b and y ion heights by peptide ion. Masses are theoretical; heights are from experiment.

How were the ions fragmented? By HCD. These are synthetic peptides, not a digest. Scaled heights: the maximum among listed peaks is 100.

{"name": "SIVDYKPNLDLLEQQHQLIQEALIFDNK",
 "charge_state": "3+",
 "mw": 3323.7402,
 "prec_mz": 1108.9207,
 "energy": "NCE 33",
 "peak_list": [[147.113,20,"y1"],[201.123,100,"b2"],[261.156,60,"y2"],[300.192,15,"b3"],[376.183,31,"y3"],[415.219,56,"b4"],[523.251,75,"y4"],[578.282,11,"b5"],[636.335,31,"y5"],[749.419,12,"y6"],[803.430,6,"b7"],[820.456,21,"y7"],[949.499,17,"y8"],[1011.518,15,"b17(2+)"],[1030.557,6,"b9"],[1068.060,17,"b18(2+)"],[1077.557,23,"y9"],[1124.602,19,"b19(2+)"],[1145.584,8,"b10"],[1190.642,18,"y10"],[1258.668,6,"b11"],[1288.671,9,"b22(2+)"],[1303.726,15,"y11"],[1310.193,20,"y22(2+)"],[1371.752,5,"b12"]]}

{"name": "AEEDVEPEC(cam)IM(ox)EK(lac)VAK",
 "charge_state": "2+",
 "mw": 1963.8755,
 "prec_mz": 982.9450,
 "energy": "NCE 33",
 "peak_list": [[147.113,20,"y1"],[201.087,100,"b2"],[218.150,24,"y2"],[317.218,10,"y3"],[330.130,28,"b3"],[445.157,84,"b4"],[517.334,11,"y4"],[544.225,33,"b5"],[646.377,14,"y5"],[673.268,10,"b6"],[793.412,17,"y6"],[906.496,11,"y7"]]}

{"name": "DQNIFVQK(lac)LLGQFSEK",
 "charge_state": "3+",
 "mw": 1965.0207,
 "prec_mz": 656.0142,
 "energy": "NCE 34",
 "peak_list": [[147.113,17,"y1"],[244.093,61,"b2"],[358.136,57,"b3"],[363.187,21,"y3"],[471.220,22,"b4"],[510.256,31,"y4"],[695.336,100,"y6"],[717.357,17,"b6"],[808.420,92,"y7"],[921.504,58,"y8"],[1121.620,21,"y9"]]}

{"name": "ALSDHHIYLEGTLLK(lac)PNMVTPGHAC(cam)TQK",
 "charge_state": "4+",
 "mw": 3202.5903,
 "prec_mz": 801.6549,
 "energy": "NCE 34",
 "peak_list": [[147.113,28,"y1"],[185.128,23,"b2"],[272.160,17,"b3"],[275.171,14,"y2"],[376.219,21,"y3"],[387.698,17,"b7(2+)"],[469.230,59,"b8(2+)"],[524.246,15,"b5"],[525.772,42,"b9(2+)"],[590.293,56,"b10(2+)"],[618.804,48,"b11(2+)"],[661.305,100,"b6"],[669.328,56,"b12(2+)"],[725.870,22,"b13(2+)"],[774.389,98,"b7"],[782.412,10,"b14(2+)"],[801.367,22,"y7"],[937.453,88,"b8"],[1050.537,40,"b9"],[1179.579,34,"b10"],[1236.601,16,"b11"],[1337.648,18,"b12"],[1450.733,24,"b13"],[1563.817,36,"b14"]]}

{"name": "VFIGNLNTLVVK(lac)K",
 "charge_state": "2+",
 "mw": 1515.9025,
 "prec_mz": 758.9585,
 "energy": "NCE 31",
 "peak_list": [[147.113,21,"y1"],[247.144,100,"b2"],[347.229,47,"y2"],[360.228,3,"b3"],[417.250,3,"b4"],[446.297,40,"y3"],[531.293,4,"b5"],[545.366,19,"y4"],[550.837,1,"y9(2+)"],[635.890,2,"y11(2+)"],[644.377,3,"b6"],[658.450,9,"y5"],[709.424,1,"y12(2+)"],[758.420,8,"b7"],[759.497,14,"y6"],[859.467,1,"b8"],[873.540,35,"y7"],[972.551,1,"b9"],[986.624,14,"y8"],[1071.620,1,"b10"],[1100.667,9,"y9"],[1157.689,52,"y10"],[1270.773,18,"y11"],[1417.841,1,"y12"]]}

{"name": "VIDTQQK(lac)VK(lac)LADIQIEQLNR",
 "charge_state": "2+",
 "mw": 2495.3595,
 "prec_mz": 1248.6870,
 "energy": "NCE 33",
 "peak_list": [[175.119,100,"y1"],[328.187,35,"b3"],[530.305,23,"y4"],[659.347,25,"y5"],[900.490,38,"y7"],[1013.574,24,"y8"],[1128.601,57,"y9"],[1199.638,83,"y10"],[1312.722,71,"y11"],[1512.838,72,"y12"],[1611.906,30,"y13"],[1812.023,32,"y14"]]}

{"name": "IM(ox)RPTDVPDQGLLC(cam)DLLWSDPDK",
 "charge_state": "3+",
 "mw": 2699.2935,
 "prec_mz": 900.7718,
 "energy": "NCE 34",
 "peak_list": [[147.113,15,"y1"],[180.100,3,"y3(2+)"],[262.140,14,"y2"],[359.193,100,"y3"],[365.681,5,"b6(2+)"],[415.215,2,"b7(2+)"],[417.228,6,"b3"],[474.219,15,"y4"],[521.255,4,"b9(2+)"],[561.251,39,"y5"],[585.285,4,"b10(2+)"],[613.795,31,"b11(2+)"],[615.328,8,"b5"],[670.337,7,"b12(2+)"],[730.355,55,"b6"],[747.331,56,"y6"],[829.424,82,"b7"],[860.415,29,"y7"],[973.499,18,"y8"],[1041.503,20,"b9"],[1088.526,22,"y9"],[1169.562,5,"b10"],[1226.583,25,"b11"],[1339.667,12,"b12"],[1452.752,4,"b13"],[1531.746,5,"y13"]]}

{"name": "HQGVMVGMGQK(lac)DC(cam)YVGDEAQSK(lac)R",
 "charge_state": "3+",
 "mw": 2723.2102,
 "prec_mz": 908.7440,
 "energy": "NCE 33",
 "peak_list": [[175.119,8,"y1"],[266.125,2,"b2"],[323.146,1,"b3"],[375.235,4,"y2"],[422.215,5,"b4"],[449.207,2,"b9(2+)"],[462.267,14,"y3"],[513.236,1,"b10(2+)"],[531.265,2,"y9(2+)"],[553.255,4,"b5"],[590.326,12,"y4"],[612.796,1,"y10(2+)"],[613.294,1,"b11(2+)"],[652.324,8,"b6"],[661.363,17,"y5"],[709.345,2,"b7"],[750.823,1,"b13(2+)"],[790.405,19,"y6"],[881.889,1,"b15(2+)"],[905.432,13,"y7"],[942.923,1,"y15(2+)"],[962.454,100,"y8"],[1036.954,1,"y17(2+)"],[1061.522,40,"y9"],[1067.953,1,"b19(2+)"],[1086.488,1,"y18(2+)"],[1131.982,1,"b20(2+)"],[1224.585,11,"y10"],[1225.582,7,"b11"],[1499.643,1,"y12"],[1500.639,1,"b13"],[1663.703,1,"b14"]]}

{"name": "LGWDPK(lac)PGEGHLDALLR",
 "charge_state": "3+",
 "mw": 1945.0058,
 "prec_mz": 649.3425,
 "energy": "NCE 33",
 "peak_list": [[171.113,5,"b2"],[175.119,7,"y1"],[288.203,2,"y2"],[357.192,4,"b3"],[401.287,2,"y3"],[419.251,2,"y7(2+)"],[447.761,2,"y8(2+)"],[472.219,10,"b4"],[472.324,16,"y4"],[512.283,1,"y9(2+)"],[540.793,6,"y10(2+)"],[569.272,8,"b5"],[587.351,10,"y5"],[589.320,68,"y11(2+)"],[689.378,13,"y12(2+)"],[700.435,11,"y6"],[737.904,17,"y13(2+)"],[769.388,1,"b6"],[795.418,4,"y14(2+)"],[837.494,4,"y7"],[888.457,1,"y15(2+)"],[894.516,10,"y8"],[1023.558,3,"y9"],[1080.580,9,"y10"],[1177.632,100,"y11"],[1377.749,2,"y12"],[1474.801,2,"y13"]]}